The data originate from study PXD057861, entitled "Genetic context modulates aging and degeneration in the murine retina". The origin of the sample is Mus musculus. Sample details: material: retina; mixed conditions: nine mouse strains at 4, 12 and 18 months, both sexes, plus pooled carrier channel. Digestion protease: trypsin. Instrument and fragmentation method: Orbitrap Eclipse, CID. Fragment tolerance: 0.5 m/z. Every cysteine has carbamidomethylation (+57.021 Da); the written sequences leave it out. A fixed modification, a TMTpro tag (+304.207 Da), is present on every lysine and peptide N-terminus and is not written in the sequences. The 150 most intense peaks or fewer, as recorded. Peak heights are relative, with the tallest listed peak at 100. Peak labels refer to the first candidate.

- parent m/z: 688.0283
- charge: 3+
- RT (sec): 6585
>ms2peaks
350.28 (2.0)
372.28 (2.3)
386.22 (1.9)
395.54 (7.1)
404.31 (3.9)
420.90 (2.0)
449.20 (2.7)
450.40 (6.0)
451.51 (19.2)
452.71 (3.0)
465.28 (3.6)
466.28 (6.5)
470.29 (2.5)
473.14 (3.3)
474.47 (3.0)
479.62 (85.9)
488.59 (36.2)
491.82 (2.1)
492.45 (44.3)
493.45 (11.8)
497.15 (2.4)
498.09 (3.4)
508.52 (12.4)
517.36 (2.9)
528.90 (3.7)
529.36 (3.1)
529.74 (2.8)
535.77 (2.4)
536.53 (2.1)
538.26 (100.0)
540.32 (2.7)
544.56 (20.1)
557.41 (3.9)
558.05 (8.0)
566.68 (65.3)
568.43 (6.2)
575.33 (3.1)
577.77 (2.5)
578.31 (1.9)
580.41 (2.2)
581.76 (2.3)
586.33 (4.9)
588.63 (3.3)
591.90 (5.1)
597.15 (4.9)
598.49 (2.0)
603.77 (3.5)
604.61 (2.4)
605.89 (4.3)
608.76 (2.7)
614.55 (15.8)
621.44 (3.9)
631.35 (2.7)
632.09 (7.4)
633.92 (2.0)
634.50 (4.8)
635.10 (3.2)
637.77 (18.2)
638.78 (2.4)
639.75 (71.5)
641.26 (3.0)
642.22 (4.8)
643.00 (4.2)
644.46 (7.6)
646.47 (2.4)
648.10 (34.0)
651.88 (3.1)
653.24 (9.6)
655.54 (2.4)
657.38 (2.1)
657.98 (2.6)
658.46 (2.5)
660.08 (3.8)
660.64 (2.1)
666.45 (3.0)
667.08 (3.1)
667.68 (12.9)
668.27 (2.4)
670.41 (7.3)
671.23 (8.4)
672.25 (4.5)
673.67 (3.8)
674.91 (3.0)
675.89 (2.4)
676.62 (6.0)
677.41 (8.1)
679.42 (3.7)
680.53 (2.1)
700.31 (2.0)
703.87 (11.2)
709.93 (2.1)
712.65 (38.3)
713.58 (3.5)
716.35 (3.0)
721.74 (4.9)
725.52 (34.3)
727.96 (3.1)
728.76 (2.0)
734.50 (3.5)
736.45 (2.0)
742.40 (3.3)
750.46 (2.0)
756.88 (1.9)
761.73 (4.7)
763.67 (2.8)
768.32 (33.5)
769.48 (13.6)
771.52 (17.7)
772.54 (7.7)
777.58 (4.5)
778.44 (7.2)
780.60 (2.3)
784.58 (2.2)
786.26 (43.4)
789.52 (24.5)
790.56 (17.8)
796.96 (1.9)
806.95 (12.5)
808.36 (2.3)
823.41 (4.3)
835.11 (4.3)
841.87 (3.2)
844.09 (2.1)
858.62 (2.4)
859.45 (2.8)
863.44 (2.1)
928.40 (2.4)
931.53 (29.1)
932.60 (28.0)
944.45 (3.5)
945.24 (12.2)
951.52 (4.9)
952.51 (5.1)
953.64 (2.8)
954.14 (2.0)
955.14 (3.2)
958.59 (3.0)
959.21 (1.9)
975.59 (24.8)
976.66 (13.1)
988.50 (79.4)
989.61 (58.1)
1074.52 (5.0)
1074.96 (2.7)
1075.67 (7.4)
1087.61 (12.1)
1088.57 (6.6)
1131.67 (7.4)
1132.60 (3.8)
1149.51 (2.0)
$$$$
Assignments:
404.31  b1
492.45  y4
493.45  y4 iso1
517.36  b2
538.26  b7^2
544.56  y9^2
566.68  b8^2
614.55  b3-NH3
637.77  y10^2
648.10  b9^2
712.65  b10^2
768.32  y6
769.48  y6 iso1
771.52  b5-H2O
786.26  b11^2
789.52  b5
931.53  y7
975.59  b6
976.66  b6 iso1
988.50  y8
989.61  y8 iso1
1087.61  y9
1088.57  y9 iso1
1131.67  b8
1132.60  b8 iso1
Suggested sequence: VINGTWVGYEFPGYR
Est. probability: 99%
Modifications: only the fixed ones
Elemental formula: C92[13C]7H141N21[15N]2O25
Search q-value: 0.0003
Taxon: Mus musculus
Residues the ladder does not order: N3-T5, P12-R15